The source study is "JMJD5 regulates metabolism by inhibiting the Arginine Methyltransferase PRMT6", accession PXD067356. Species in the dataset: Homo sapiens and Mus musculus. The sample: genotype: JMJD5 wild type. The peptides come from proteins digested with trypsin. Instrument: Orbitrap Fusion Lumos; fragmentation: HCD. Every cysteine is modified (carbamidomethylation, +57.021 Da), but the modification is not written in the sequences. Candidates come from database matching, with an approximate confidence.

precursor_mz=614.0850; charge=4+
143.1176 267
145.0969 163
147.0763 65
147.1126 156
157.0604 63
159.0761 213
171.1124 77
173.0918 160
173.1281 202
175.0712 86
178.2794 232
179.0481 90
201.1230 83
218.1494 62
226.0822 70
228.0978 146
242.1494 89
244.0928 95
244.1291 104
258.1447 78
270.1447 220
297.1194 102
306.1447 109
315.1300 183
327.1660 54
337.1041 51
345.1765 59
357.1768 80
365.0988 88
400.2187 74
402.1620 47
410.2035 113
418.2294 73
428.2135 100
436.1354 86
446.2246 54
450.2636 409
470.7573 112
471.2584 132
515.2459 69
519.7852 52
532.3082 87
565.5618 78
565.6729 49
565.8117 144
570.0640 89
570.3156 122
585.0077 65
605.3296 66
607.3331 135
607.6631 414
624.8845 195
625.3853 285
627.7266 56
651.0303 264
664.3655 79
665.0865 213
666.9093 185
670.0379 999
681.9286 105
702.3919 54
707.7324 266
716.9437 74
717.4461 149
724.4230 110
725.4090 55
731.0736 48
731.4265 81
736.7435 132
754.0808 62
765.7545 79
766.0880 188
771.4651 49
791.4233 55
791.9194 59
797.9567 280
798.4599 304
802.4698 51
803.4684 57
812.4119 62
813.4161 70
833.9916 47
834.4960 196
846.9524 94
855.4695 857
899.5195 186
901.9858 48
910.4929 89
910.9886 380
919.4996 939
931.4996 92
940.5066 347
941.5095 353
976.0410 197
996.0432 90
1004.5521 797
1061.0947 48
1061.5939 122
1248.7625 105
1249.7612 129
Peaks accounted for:
147.1126 y1
218.1494 y2
666.9093 y12^2
724.4230 y13^2
797.9567 y14^2
532.3082 y14^3
855.4695 y15^2
919.4996 y16^2
976.0410 y17^2
651.0303 y17^3
1004.5521 y18^2
670.0379 y18^3
1061.0947 y19^2
707.7324 y19^3
736.7435 y20^3
765.7545 y21^3
159.0761 b2
446.2246 b5
201.1230 y2-17
846.9524 y15-17^2
910.4929 y16-18^2
910.9886 y16-17^2
996.0432 y18-17^2
228.0978 b3-18
315.1300 b4-18
428.2135 b5-18
418.2294 a5
143.1176 internal LG-28
147.0763 internal SS-28
157.0604 internal SS-18
171.1124 internal LG
175.0712 internal SS
242.1494 internal LQ
244.0928 internal QD
258.1447 internal SLG
345.1765 internal SSLG
357.1768 internal LQD
766.0880 y21^3 13C
798.4599 y14^2 13C
Call: ASSSLGLQDFDLLRVIGRGSYAK (99%)
Mods: none | Formula: C108H177N31O34 | Monoisotopic mass: 2452.3074 Da | Precursor error: +1.4 ppm | Cleavages seen: 12 of 22 | Stretches of unproven order: A1-S2, L12-Y21